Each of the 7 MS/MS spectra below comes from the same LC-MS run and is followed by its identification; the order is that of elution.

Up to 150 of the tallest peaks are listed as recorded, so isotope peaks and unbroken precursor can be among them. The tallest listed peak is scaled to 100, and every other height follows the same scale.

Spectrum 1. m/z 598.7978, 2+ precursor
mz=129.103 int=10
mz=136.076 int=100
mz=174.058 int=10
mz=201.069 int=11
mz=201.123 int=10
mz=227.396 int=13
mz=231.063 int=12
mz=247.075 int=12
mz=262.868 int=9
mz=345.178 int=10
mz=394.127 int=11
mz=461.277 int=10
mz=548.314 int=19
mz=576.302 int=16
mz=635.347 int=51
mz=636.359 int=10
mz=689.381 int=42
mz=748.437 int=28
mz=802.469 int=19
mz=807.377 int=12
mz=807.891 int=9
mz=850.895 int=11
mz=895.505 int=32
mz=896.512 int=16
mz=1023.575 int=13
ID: DDYIIDVQSK picked at isotope +1
Estimated probability: 0.99
Measured neutral mass: 1195.581 Da (M+1 peak)
Matched peaks:
- 129.10: y1-H2O
- 136.08: Imm-Y
- 231.06: b2
- 345.18: y3-NH3
- 394.13: b3
- 461.28: y4
- 576.30: y5
- 689.38: y6
- 802.47: y7

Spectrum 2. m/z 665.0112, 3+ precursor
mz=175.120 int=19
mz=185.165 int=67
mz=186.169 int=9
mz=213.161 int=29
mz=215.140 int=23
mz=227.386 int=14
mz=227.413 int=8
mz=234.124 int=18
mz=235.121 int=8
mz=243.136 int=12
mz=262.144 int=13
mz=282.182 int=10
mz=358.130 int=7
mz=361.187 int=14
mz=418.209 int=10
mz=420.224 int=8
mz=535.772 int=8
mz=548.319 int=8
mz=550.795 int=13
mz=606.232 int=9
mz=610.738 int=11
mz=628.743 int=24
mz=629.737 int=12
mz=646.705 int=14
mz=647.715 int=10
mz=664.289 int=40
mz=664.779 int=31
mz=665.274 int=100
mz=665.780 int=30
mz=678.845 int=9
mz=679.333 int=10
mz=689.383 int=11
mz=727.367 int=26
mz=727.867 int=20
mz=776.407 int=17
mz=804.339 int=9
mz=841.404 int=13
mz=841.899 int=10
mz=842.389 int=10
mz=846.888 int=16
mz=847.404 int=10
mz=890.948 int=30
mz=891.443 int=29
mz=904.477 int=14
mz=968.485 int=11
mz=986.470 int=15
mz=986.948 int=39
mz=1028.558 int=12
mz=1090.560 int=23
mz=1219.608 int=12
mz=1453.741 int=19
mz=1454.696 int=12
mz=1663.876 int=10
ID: IVVNNPHEADIELSSLN(deam)K
Estimated probability: 0.85
Measured neutral mass: 1992.012 Da
Matched peaks:
- 185.17: a2
- 186.17: a2 isotope
- 213.16: b2
- 262.14: y2
- 678.85: y12++
- 727.37: y13++
- 727.87: y13++ isotope
- 841.40: y15++
- 841.90: y15++ isotope
- 890.95: y16++
- 891.44: y16++ isotope
- 1090.56: y10
- 1219.61: y11
- 1453.74: y13

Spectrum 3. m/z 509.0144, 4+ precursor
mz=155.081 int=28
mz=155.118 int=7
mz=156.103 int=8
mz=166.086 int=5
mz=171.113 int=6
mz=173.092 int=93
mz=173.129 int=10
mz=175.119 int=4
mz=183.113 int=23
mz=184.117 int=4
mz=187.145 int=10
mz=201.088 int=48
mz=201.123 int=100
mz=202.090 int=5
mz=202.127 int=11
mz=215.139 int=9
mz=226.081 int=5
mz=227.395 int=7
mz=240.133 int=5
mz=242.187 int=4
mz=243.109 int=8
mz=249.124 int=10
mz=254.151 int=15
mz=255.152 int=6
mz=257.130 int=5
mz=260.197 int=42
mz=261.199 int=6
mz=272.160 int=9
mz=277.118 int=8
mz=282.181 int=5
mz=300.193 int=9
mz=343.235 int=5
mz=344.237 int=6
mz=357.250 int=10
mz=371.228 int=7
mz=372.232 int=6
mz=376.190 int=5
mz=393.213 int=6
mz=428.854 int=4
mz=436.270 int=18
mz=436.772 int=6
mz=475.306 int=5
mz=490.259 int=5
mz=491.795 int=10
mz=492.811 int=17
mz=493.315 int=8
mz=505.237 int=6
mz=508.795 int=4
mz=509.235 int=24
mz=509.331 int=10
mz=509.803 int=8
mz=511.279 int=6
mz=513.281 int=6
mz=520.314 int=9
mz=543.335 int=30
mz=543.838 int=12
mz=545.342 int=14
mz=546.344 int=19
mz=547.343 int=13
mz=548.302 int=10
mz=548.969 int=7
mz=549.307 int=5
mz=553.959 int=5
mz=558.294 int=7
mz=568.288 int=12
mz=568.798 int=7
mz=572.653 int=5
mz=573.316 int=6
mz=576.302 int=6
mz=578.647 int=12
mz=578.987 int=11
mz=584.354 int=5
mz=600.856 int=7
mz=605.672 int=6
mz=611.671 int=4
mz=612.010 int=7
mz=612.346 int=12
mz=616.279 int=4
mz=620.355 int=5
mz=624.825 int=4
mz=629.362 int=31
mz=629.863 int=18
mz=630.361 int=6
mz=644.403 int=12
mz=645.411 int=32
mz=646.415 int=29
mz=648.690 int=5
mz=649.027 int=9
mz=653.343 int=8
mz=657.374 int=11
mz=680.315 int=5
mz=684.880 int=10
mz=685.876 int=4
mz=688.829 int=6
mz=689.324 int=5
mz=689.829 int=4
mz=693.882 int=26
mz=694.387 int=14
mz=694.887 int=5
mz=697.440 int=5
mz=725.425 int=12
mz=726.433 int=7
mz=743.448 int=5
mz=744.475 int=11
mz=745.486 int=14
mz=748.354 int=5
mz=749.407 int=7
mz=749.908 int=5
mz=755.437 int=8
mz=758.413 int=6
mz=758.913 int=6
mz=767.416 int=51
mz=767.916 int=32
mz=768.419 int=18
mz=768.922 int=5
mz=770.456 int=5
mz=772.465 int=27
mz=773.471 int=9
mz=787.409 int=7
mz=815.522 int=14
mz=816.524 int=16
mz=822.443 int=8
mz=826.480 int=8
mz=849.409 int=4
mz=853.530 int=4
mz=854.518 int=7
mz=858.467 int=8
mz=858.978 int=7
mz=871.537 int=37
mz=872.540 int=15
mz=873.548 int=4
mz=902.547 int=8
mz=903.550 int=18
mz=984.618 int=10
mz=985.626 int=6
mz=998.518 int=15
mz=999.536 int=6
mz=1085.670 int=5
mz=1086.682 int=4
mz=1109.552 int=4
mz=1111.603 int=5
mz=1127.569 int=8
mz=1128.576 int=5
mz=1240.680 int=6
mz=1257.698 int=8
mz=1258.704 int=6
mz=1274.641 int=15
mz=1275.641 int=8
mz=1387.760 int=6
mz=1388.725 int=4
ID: NQLEKN(deam)GIDSYLHYPIK
Estimated probability: 0.85
Measured neutral mass: 2032.028 Da
Matched peaks:
- 226.08: b2-NH3
- 242.19: y2-H2O
- 243.11: b2
- 260.20: y2
- 261.20: y2 isotope
- 357.25: y3
- 520.31: y4
- 568.29: y9++
- 624.83: y10++
- 653.34: y11++
- 657.37: y5
- 680.32: b12-NH3++
- 688.83: b12++
- 748.35: b13-H2O++
- 770.46: y6

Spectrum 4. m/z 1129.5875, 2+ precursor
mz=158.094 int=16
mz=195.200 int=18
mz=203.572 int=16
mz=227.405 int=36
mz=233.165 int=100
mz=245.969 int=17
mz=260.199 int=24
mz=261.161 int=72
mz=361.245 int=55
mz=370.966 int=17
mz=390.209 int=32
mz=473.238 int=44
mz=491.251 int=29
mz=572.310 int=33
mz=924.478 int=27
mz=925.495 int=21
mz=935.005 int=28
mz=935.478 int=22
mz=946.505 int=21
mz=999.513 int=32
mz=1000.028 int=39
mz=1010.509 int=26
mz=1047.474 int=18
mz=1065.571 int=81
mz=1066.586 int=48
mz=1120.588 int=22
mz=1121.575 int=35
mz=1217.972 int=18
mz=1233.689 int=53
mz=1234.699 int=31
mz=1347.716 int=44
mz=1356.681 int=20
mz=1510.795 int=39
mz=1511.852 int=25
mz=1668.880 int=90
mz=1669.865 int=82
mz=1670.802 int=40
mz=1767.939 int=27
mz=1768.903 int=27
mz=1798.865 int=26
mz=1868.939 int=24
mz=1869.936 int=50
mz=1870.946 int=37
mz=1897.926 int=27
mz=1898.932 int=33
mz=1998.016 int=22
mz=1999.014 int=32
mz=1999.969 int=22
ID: FIETVGTYNPLVAENQVTLK, carrying a sodium ion in place of a proton (+21.982 Da) at an undetermined site
Estimated probability: 0.90
Measured neutral mass: 2257.160 Da
Matched peaks:
- 233.17: a2
- 260.20: y2
- 261.16: b2
- 361.25: y3
- 390.21: b3
- 473.24: b4-H2O
- 491.25: b4
- 572.31: b5-H2O
- 924.48: y8
- 935.01: y17++
- 999.51: y18++
- 1120.59: parent-H2O++
- 1233.69: y11
- 1234.70: y11 isotope
- 1347.72: y12
- 1510.80: y13
- 1668.88: y15
- 1670.80: b15
- 1767.94: y16
- 1798.87: b16
- 1868.94: y17
- 1869.94: a17
- 1870.95: a17 isotope
- 1897.93: b17
- 1898.93: b17 isotope
- 1998.02: y18
- 1999.01: b18

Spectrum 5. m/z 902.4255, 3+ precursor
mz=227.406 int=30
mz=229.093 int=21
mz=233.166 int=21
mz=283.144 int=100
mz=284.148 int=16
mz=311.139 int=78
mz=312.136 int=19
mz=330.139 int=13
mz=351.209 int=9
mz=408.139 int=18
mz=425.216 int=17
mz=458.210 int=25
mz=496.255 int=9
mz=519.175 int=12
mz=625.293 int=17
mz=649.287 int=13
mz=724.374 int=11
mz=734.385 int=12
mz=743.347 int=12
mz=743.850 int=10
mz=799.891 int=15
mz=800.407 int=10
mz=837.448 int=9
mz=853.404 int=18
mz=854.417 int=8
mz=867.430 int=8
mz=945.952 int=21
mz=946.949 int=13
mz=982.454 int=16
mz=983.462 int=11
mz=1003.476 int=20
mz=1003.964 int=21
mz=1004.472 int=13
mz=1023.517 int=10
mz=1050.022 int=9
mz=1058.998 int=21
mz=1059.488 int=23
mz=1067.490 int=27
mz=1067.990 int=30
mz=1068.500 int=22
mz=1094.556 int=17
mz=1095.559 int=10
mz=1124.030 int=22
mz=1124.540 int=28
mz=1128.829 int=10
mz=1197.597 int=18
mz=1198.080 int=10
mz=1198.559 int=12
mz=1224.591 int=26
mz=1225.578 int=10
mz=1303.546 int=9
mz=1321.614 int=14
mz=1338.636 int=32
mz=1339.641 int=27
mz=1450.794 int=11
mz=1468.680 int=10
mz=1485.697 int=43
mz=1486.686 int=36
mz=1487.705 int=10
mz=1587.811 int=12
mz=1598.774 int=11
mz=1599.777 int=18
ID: FYFIQDYEIFNGGKEEVEASYR picked at isotope +1
Estimated probability: 0.99
Measured neutral mass: 2704.255 Da (M+1 peak)
Matched peaks:
- 229.09: NGG internal
- 283.14: a2
- 284.15: a2 isotope
- 311.14: b2
- 408.14: DYE internal
- 425.22: y3
- 458.21: b3
- 496.26: y4
- 625.29: y5
- 724.37: y6
- 743.35: y13++
- 743.85: y13++ isotope
- 799.89: y14++
- 853.40: y7
- 945.95: y16++
- 982.45: y8
- 983.46: y8 isotope
- 1003.48: y17++
- 1059.00: y18-NH3++
- 1067.49: y18++
- 1067.99: y18++ isotope
- 1068.50: y18++ 2nd isotope
- 1124.03: y19++
- 1124.54: y19++ isotope
- 1224.59: y11
- 1321.61: y12-NH3
- 1338.64: y12
- 1339.64: y12 isotope
- 1468.68: y13-NH3
- 1485.70: y13
- 1598.77: y14
- 1599.78: y14 isotope

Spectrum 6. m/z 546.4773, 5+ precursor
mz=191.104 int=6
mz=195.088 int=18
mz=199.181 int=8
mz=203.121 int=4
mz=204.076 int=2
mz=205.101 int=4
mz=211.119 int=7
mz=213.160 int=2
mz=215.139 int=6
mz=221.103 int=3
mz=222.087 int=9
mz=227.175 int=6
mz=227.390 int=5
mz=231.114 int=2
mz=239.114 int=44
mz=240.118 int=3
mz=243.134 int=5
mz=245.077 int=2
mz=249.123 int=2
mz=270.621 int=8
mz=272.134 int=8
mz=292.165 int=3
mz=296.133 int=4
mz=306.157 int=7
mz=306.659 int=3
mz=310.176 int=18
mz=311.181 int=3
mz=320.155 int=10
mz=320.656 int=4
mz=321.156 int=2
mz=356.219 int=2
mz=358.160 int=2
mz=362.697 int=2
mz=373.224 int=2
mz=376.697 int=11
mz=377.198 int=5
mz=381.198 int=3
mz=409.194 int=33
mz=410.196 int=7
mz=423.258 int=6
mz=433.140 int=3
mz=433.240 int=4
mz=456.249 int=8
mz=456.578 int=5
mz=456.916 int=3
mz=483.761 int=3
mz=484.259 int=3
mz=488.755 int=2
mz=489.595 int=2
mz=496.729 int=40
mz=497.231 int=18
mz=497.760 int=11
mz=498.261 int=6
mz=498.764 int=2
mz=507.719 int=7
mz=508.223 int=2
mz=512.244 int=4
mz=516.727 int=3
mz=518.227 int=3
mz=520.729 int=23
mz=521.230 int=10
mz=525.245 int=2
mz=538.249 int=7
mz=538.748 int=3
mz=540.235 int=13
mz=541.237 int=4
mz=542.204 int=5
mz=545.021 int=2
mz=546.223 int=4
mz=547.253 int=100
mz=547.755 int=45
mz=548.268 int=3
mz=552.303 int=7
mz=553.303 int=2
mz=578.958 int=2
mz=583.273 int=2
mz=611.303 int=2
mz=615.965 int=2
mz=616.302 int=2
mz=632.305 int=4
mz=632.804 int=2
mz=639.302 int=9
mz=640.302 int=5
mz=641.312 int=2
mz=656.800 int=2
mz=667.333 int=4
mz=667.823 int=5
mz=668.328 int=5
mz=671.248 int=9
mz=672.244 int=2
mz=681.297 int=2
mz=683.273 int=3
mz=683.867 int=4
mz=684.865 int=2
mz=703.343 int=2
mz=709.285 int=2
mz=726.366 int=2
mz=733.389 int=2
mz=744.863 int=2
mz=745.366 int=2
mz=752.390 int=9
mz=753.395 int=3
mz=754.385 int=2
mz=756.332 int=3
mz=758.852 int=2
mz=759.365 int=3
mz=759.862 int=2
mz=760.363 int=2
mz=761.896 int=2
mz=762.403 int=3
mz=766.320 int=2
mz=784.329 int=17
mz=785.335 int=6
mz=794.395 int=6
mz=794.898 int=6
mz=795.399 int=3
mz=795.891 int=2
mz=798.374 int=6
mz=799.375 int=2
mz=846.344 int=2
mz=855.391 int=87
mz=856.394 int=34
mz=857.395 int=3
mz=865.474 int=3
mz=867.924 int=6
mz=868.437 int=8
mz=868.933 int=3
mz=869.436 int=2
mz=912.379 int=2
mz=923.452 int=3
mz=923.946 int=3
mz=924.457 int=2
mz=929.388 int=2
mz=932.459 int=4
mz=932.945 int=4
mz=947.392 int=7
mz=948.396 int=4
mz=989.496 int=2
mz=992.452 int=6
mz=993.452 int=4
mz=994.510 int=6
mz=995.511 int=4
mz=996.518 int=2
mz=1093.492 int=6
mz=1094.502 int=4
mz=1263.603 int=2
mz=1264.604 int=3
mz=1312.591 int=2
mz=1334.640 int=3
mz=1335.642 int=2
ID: RDHMVLLEFVT(-h2o)AAGITHGMDELYK
Estimated probability: 0.90
Measured neutral mass: 2727.350 Da
Matched peaks:
- 195.09: HG internal
- 199.18: LL-CO internal
- 203.12: MV-CO internal
- 205.10: b3++
- 211.12: TH-CO internal
- 213.16: VL internal
- 215.14: IT internal
- 221.10: TH-H2O internal
- 227.18: LL internal
- 231.11: MV internal
- 239.11: TH internal
- 240.12: TH internal isotope
- 243.13: LE internal
- 245.08: DE internal
- 270.62: b4++
- 272.13: b2
- 292.17: y2-H2O
- 296.13: THG internal
- 310.18: y2
- 311.18: y2 isotope
- 320.16: b5++
- 320.66: b5++ isotope
- 321.16: b5++ 2nd isotope
- 356.22: LLE internal
- 358.16: DEL internal
- 376.70: b6++
- 377.20: b6++ isotope
- 381.20: b9+++
- 409.19: b3
- 410.20: b3 isotope
- 423.26: y3
- 433.14: GMDE internal
- 433.24: b7++
- 488.76: b8-H2O++
- 496.73: y8++
- 497.23: y8++ isotope
- 497.76: b8++
- 498.26: b8++ isotope
- 498.76: b8++ 2nd isotope
- 512.24: a4
- 538.25: y9-H2O++
- 538.75: y9-H2O++ isotope
- 540.24: b4
- 541.24: b4 isotope
- 552.30: y4
- 553.30: y4 isotope
- 578.96: y16+++
- 632.31: y11++
- 632.80: y11++ isotope
- 639.30: b5
- 640.30: b5 isotope
- 667.33: y5
- 667.82: y12++
- 668.33: y12++ isotope
- 703.34: y13++
- 726.37: b20+++
- 733.39: b13++
- 744.86: y14++
- 745.37: y14++ isotope
- 752.39: b6
- 753.40: b6 isotope
- 761.90: b14++
- 762.40: b14++ isotope
- 794.40: y15++
- 794.90: y15++ isotope
- 795.40: y15++ 2nd isotope
- 798.37: y6
- 799.38: y6 isotope
- 855.39: y7
- 856.39: y7 isotope
- 857.40: y7 2nd isotope
- 865.47: b7
- 867.92: y16++
- 923.45: y17-H2O++
- 923.95: y17-H2O++ isotope
- 932.46: y17++
- 992.45: y8
- 993.45: y8 isotope
- 994.51: b8
- 995.51: b8 isotope
- 996.52: b8 2nd isotope
- 1093.49: y9
- 1094.50: y9 isotope
- 1263.60: y11
- 1264.60: y11 isotope
- 1334.64: y12
- 1335.64: y12 isotope

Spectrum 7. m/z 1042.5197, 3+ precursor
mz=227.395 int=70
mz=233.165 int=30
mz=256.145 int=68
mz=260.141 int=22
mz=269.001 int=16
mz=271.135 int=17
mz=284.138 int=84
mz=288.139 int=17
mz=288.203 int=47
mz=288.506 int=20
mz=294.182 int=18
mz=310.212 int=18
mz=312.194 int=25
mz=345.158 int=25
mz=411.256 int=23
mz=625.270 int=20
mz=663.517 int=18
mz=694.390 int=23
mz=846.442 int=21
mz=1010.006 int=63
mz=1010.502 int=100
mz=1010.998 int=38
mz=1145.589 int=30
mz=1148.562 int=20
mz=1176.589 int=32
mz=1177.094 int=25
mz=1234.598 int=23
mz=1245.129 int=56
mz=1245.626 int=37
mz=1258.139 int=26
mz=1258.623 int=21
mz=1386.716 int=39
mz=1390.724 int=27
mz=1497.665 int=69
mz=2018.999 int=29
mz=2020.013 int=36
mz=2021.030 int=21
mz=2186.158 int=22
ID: TWGVDTIYGIPSGTLSSLMDALAEDKDIR picked at isotope +1
Estimated probability: 0.90
Measured neutral mass: 3124.537 Da (M+1 peak)
Matched peaks:
- 260.14: a2
- 288.14: b2
- 288.20: y2
- 345.16: b3
- 846.44: y7
- 1010.01: y19++
- 1010.50: y19++ isotope
- 1011.00: y19++ 2nd isotope
- 1145.59: y10
- 1176.59: y22++
- 1177.09: y22++ isotope
- 1258.62: y11-H2O
- 1390.72: y26++
- 2019.00: y19
- 2020.01: y19 isotope
- 2021.03: y19 2nd isotope

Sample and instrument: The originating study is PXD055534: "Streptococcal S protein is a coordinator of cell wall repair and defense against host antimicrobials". The analysed material came from Streptococcus pneumoniae D39. Cells grown in C+Y to OD600 0.2, detergent lysis and sonication, GFP-Trap pull-down; on-bead miST digestion (deoxycholate, chloroacetamide, Trypsin/LysC), SCX desalting; LC-MS/MS on Orbitrap Exploris 480. Experimental condition: strain: D39; material: cell lysate; medium: C+Y medium; time: exponential phase (OD600 0.2); extract: GFP-Trap pull-down. The enzyme used for digestion was trypsin. Acquired on Orbitrap Exploris 480.